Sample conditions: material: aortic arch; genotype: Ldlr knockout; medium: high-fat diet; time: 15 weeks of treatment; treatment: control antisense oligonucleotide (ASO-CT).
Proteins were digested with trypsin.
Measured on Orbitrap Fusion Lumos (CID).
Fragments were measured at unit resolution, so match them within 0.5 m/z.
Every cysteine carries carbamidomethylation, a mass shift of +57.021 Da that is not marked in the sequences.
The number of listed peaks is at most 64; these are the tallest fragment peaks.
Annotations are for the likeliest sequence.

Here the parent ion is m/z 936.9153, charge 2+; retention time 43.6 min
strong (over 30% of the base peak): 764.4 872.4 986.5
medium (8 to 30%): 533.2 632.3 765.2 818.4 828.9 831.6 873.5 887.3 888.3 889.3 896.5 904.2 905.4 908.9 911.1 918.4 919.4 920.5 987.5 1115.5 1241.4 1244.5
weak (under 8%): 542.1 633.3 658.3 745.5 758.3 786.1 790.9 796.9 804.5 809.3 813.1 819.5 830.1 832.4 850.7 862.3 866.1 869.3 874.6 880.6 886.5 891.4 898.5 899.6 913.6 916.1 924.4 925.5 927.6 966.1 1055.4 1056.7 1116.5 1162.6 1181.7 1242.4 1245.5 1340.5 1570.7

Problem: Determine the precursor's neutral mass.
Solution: Applying (m/z − 1.00728) × 2 yields 1871.816 Da.

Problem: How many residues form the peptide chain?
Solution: Residue count: 16.

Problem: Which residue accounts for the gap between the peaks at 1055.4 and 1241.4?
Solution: The distance between the peaks is 186.0, which fits the residue mass of tryptophan (W), 186.1.

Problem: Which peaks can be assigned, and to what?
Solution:
| m/z | ion |
|---|---|
| 533.2 | y4 |
| 632.3 | y5 |
| 818.4 | y6 |
| 889.3 | y7 |
| 986.5 | y8 |
| 1115.5 | y9 |
| 1244.5 | y10 |
| 764.4 | y13^2+ |
| 828.9 | y14^2+ |
| 758.3 | b7 |
| 887.3 | b8 |
| 1055.4 | b10 |
| 1241.4 | b11 |
| 1340.5 | b12 |
| 872.4 | y7-NH3 |
| 869.3 | b8-H2O |
| 633.3 | y5 isotope |
| 819.5 | y6 isotope |
| 873.5 | y7-NH3 isotope |
| 888.3 | b8 isotope |
| 987.5 | y8 isotope |
| 1116.5 | y9 isotope |
| 1242.4 | b11 isotope |
| 1245.5 | y10 isotope |

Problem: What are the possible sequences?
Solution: SEEPGEEEPAWVQTER
Reliability: 99%

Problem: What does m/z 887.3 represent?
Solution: The ion observed at m/z 887.3 is b8. It represents the first 8 residues (SEEPGEEE), charge 1+.

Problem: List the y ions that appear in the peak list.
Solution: y4, y5, y6, y7, y8, y9, y10, y13 and y14.

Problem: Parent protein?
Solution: Reticulocalbin-3 (Rcn3, Q8BH97), residues 231 to 246.

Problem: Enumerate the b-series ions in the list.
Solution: b7, b8, b10, b11 and b12.